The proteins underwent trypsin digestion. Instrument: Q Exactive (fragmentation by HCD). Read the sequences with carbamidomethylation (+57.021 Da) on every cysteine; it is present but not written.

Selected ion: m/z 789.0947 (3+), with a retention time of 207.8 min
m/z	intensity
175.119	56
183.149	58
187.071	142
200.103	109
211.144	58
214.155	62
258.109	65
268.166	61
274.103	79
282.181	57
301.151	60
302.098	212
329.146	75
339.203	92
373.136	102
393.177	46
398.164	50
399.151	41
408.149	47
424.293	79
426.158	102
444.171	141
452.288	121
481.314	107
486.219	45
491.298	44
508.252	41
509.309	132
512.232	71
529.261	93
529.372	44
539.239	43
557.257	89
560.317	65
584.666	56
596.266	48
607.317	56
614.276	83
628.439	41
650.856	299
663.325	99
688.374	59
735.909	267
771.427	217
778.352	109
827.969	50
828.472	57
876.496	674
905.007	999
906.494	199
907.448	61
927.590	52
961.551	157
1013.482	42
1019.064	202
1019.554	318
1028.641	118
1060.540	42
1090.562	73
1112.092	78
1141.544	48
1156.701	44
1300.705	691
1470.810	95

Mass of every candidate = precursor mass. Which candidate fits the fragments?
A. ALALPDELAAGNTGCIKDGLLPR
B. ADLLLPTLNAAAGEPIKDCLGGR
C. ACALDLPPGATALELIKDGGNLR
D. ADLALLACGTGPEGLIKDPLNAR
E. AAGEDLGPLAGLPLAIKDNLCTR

The answer is E.

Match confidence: 99%
Matched peaks: 905.01 y17++ | 1300.71 y11+ | 876.50 y16++ | 650.86 y11++ | 735.91 y13++ | 771.43 y14++ | 302.10 internal-GED | 1019.06 y19++ | 961.55 y18++ | 187.07 internal-GE | 444.17 b5+ | 452.29 internal-PLAGL | 200.10 b3+ | 778.35 y6+ | 373.14 internal-AGED | 426.16 b5-H2O+ | 663.33 y5+ | 1470.81 y13+ | 529.26 a6+ | 339.20 internal-GPLA | 557.26 b6+ | 614.28 b7+ | 1112.09 y21++ | 329.15 b4+ | 1090.56 y9+ | 258.11 internal-AGE | 268.17 internal-LGP | 301.15 a4+ | 183.15 internal-PL-CO | 211.14 internal-PL | 828.47 y15++ M+1 | 282.18 internal-PLA | 175.12 y1+ | 827.97 y15++ | 596.27 b7-H2O+